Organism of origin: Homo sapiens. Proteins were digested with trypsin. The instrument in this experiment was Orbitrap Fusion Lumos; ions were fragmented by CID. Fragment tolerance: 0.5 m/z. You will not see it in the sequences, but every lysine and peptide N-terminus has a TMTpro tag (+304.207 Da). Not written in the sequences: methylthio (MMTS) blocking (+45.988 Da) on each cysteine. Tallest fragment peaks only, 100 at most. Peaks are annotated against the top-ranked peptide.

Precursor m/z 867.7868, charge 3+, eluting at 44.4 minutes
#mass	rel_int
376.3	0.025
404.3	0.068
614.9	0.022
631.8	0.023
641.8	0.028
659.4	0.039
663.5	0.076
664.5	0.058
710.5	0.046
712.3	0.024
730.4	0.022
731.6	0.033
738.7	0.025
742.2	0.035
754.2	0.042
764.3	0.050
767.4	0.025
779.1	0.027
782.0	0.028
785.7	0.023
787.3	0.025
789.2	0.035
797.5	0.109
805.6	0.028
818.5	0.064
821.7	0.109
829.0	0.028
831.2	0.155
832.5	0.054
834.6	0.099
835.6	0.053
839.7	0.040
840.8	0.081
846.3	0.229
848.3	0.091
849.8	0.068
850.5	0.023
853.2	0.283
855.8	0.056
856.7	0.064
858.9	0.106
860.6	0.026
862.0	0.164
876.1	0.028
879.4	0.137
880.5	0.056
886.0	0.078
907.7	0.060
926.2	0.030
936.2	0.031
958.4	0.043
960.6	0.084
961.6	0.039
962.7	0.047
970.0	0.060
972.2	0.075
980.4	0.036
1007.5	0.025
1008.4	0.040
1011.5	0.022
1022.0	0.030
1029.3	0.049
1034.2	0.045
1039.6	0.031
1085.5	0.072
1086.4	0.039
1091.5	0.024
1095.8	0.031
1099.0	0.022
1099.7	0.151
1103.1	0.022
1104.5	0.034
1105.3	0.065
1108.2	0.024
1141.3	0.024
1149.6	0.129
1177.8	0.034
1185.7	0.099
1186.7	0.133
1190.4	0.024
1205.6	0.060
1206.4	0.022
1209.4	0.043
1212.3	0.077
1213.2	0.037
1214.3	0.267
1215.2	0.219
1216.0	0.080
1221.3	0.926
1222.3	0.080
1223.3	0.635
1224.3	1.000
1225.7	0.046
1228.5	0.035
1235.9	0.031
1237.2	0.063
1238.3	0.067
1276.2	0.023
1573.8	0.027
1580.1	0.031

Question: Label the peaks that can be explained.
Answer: 376.3 [a1] | 404.3 [b1] | 659.4 [y5] | 712.3 [y6-H2O] | 730.4 [y6] | 764.3 [b4] | 797.5 [y11^2+] | 821.7 [b9^2+] | 831.2 [y7] | 853.2 [y12-H2O^2+] | 879.4 [b5] | 880.5 [b5 isotope] | 886.0 [b10^2+] | 960.6 [y8] | 961.6 [y8 isotope] | 970.0 [y14^2+] | 1008.4 [b6] | 1034.2 [y15^2+] | 1099.7 [y16^2+] | 1149.6 [b15^2+] | 1214.3 [b16^2+]

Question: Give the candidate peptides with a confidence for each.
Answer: VMQTDESNKETANLQER
Match confidence: 0.99
Other possibilities: none found

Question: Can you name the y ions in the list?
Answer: y5, y6, y7, y8, y11, y14, y15 and y16.

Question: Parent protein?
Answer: Biorientation of chromosomes in cell division protein 1-like 1 (BOD1L1, Q8NFC6), residues 2913 to 2929.

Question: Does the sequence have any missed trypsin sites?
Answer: The peptide has 1, after K9.

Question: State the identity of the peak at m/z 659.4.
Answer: You are looking at y5 at m/z 659.4, which corresponds to the last 5 residues (NLQER), charge 1+.